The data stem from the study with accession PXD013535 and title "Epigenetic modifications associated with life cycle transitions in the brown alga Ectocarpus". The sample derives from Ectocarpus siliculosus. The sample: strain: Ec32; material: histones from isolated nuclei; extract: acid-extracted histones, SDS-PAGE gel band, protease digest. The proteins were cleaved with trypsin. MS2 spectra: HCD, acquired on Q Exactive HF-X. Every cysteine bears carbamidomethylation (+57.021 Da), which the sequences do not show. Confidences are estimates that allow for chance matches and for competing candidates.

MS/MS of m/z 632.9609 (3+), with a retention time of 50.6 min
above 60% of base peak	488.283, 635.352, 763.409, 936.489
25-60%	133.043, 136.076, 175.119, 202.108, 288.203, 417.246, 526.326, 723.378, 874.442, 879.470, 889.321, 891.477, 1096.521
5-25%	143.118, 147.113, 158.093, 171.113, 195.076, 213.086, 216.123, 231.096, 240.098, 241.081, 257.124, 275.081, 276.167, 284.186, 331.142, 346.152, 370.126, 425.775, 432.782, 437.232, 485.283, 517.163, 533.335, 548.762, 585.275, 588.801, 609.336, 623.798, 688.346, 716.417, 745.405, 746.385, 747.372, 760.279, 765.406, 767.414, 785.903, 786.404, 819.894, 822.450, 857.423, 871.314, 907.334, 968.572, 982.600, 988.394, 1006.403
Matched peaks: 175.12 y1 +R, 288.20 y2 +L, 417.25 y3 +E, 488.28 y4 +A, 635.35 y5 +F, 763.41 y6 +Q, 891.48 y7 +Q, 819.89 y13^2, 907.33 b7, 1006.40 b8 +V, 158.09 y1-NH3, 745.41 y6-H2O, 746.39 y6-NH3, 874.44 y7-NH3, 437.23 y7-H2O^2, 241.08 b2-H2O, 370.13 b3-H2O, 517.16 b4-H2O, 760.28 b6-H2O, 889.32 b7-H2O, 988.39 b8-H2O, 231.10 a2, 257.12 internal QQ
Rank 1: EEEM[Oxidation]KDEVQQFAELR (almost certain)
Modified residues: oxidation on M4
Formula: C79H125N21O31S
Matched intensity: 49%
Bonds covered: 9 of 14
Protein: Uncharacterized protein (Esi_0185_0055, D7FP54)
Location: 92-106
Precursor neutral mass: 1895.861 Da
Order not shown by the fragments: E3-E7